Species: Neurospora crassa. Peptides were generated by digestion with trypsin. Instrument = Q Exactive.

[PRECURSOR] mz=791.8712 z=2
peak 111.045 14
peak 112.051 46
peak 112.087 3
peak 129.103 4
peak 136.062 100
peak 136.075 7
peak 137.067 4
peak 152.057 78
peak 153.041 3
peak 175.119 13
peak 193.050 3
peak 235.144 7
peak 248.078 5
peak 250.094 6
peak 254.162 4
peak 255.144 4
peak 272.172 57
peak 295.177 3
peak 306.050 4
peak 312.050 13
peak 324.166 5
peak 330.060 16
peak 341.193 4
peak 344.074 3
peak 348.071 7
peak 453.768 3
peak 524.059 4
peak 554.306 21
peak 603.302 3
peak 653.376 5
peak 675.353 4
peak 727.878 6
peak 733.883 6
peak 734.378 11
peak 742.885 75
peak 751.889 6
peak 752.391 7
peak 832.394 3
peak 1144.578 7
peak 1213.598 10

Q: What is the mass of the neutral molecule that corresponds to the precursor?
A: It is 1581.728 Da, since (m/z − 1.00728) × 2 gives that value.

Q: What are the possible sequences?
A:
#1 YVDSNPRPSKS(+79.97)PR: 99%

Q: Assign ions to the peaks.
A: 742.885 parent-H3PO4(2+), 272.172 y2, 554.306 y10-H3PO4(2+), 175.119 y1, 1213.598 b11-H3PO4, 235.144 a2, 1144.578 b10, 136.075 immonium Y, 653.376 y6-H3PO4, 341.193 y3-H3PO4, 254.162 y2-H2O, 255.144 y2-NH3, 603.302 y10(2+), 112.087 immonium R-NH3, 832.394 b7, 453.768 y8-H3PO4(2+)

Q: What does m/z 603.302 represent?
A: m/z 603.302 = y10(2+); the last 10 residues (SNPRPSKSPR), charge 2+.

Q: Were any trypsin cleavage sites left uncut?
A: 1 (after K10).

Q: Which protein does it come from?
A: Transcription factor vib-1 (vib-1, Q9C2N1), residues 517 to 529.

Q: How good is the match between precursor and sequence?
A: Calculated m/z: 791.8723; error: -1.4 ppm.